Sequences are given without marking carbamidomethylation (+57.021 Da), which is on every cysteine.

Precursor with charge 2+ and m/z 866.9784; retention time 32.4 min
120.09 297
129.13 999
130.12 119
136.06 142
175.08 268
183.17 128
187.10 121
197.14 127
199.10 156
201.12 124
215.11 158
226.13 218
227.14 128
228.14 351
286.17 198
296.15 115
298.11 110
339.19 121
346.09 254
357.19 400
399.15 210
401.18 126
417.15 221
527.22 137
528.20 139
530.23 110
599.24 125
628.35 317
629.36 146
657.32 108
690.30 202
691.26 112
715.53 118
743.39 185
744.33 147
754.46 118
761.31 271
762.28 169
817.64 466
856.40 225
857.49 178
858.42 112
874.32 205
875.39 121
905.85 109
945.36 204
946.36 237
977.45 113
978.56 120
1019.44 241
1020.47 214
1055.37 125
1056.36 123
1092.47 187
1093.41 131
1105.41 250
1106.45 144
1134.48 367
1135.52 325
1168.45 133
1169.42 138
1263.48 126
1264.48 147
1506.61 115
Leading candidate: VKELEDYLDNLLLR
How sure: 0.99
PTMs: none; Precursor error: +0.9 ppm; Explained intensity: 35%; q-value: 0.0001; Protein: Rab11 interacting protein, isoform A (Rip11, Q9VWS3)
Assignments:
120.09 297 none
129.13 999 none
130.12 119 none
136.06 142 imm(Y)
175.08 268 y1
183.17 128 none
187.10 121 none
197.14 127 none
199.10 156 none
201.12 124 none
215.11 158 none
226.13 218 none
227.14 128 none
228.14 351 b2
286.17 198 none
296.15 115 none
298.11 110 none
339.19 121 b3-H2O
346.09 254 none
357.19 400 b3
399.15 210 none
401.18 126 y3
417.15 221 none
527.22 137 none
528.20 139 none
530.23 110 none
599.24 125 b5
628.35 317 y5
629.36 146 y5 iso1
657.32 108 none
690.30 202 none
691.26 112 none
715.53 118 none
743.39 185 y6
744.33 147 none
754.46 118 none
761.31 271 none
762.28 169 none
817.64 466 y13^2
856.40 225 y7
857.49 178 none
858.42 112 none
874.32 205 none
875.39 121 none
905.85 109 none
945.36 204 none
946.36 237 none
977.45 113 none
978.56 120 none
1019.44 241 y8
1020.47 214 none
1055.37 125 none
1056.36 123 none
1092.47 187 none
1093.41 131 none
1105.41 250 b9
1106.45 144 b9 iso1
1134.48 367 y9
1135.52 325 y9 iso1
1168.45 133 none
1169.42 138 none
1263.48 126 y10
1264.48 147 none
1506.61 115 none

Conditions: Organisms in this study: Drosophila melanogaster and Homo sapiens. Sample conditions: strain: S2. Protein digestion was performed with trypsin. Tandem mass spectra were obtained on Orbitrap Fusion. MS2 resolution: low (0.5 m/z tolerance).